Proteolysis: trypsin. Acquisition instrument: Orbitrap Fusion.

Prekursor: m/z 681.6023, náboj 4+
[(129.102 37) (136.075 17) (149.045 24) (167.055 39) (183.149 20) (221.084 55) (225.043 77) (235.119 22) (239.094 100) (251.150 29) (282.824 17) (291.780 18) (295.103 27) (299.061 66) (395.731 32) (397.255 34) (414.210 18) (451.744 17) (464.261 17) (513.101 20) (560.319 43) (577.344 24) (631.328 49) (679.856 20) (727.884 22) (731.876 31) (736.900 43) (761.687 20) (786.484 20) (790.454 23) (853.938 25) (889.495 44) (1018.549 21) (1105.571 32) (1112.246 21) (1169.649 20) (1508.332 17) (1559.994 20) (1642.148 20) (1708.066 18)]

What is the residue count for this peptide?
Its length is 23 residues.

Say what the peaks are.
b11++ 631.33; y7 889.50; y4 560.32; y1-H2O 129.10; y3 397.26; b7++ 395.73; y9 1105.57; y12++ 731.88; b5 577.34; b7 790.45; b13-NH3++ 727.88; b12++ 679.86; y6 786.48; int LYH 414.21; immonium Y 136.08; b4 464.26

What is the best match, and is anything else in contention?
1) KTPHLVNLNEDPLM(+15.99)SECLLYHIK	high